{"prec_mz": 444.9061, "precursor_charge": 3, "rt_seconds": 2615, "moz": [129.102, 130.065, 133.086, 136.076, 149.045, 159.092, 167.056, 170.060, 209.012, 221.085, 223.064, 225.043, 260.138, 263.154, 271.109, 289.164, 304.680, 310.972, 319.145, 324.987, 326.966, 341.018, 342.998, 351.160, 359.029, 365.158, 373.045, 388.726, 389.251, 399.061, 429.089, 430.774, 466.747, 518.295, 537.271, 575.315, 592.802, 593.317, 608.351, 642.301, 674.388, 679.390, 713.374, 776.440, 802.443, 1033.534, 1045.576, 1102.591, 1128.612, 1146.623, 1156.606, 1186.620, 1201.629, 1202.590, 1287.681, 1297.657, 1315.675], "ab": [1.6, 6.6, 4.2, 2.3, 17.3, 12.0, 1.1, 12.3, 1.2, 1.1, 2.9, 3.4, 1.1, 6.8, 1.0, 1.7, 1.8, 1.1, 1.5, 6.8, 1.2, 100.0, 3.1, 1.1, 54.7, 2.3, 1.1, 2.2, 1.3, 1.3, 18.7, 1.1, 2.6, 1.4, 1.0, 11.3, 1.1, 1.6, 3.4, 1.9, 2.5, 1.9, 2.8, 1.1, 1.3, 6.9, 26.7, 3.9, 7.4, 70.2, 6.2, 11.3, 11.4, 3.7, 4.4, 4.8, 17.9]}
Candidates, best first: {"WTSRQVGERTL": "99%"}
Modified residues: none | Formula: C57H93N19O18 | Monoisotopic mass: 1331.6946 Da | Error: +1.4 ppm | Share of listed intensity explained: 28% | Bonds covered: 7 of 10 | Neutral mass: 1331.696 Da
Peak identities: immonium W 159.092, a2 260.138, y3 389.251, y4 518.295, y5 575.315, b5-NH3 642.301, y6 674.388, y7 802.443, y9 1045.576, y10-H2O 1128.612, y10 1146.623

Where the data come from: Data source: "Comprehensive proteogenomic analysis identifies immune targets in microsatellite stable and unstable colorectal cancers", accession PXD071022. This sample is of Homo sapiens origin. Sample conditions: material: primary tumor tissue (colon); clinical group: colorectal adenocarcinoma; extract: HLA class I peptides (W6/32 immunoprecipitation). Protease treatment was omitted before the peptides were measured. Instrument | Orbitrap Ascend.